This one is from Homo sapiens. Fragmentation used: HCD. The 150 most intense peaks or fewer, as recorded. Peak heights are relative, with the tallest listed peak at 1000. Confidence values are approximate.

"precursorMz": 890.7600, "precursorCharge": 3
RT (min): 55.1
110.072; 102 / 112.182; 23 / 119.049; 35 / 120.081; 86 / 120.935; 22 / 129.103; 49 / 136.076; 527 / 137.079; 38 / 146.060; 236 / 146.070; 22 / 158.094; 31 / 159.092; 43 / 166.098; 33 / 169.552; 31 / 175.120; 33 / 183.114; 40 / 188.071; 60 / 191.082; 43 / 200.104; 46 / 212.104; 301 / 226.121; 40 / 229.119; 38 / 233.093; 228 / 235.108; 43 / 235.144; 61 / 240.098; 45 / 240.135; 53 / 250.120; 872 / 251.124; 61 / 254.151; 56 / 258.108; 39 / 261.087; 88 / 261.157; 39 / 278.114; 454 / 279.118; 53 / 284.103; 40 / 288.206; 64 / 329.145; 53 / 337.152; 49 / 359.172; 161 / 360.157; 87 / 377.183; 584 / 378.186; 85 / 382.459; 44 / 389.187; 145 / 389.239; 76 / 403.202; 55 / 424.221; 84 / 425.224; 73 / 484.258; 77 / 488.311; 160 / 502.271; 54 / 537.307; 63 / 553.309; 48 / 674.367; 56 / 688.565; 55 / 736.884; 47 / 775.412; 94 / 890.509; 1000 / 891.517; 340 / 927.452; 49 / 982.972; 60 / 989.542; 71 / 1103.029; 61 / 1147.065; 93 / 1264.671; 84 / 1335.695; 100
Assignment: NYVAQEVDDYHAFQTLTHIYNK with an M+1 precursor
Match confidence: very likely
Other contenders: none found
Modified residues: none
Elemental formula: C121H173N31O38
Cleavages seen: 12 of 21
Protein: UDP-glucose:glycoprotein glucosyltransferase 1 (UGGT1, Q9NYU2)
Neutral mass: 2669.258 Da (M+1 peak)
Annotation: H immonium = 110.07, F immonium = 120.08, y1-18 = 129.10, Y immonium = 136.08, Y immonium isotope = 137.08, internal AQ = 200.10, internal EV = 229.12, internal QE-18 = 240.10, a2 = 250.12, a2 isotope = 251.12, internal QE = 258.11, b2-17 = 261.09, y2 = 261.16, b2 = 278.11, b2 isotope = 279.12, internal AQE = 329.15, b3-18 = 359.17, b3-17 = 360.16, b3 = 377.18, b3 isotope = 378.19, y3 = 424.22, y4 = 537.31, y5 = 674.37, y12^2+ = 736.88, y6 = 775.41, y16^2+ = 982.97, y8 = 989.54, y18-17^2+ = 1103.03, y19^2+ = 1147.07, y10 = 1264.67, y11 = 1335.70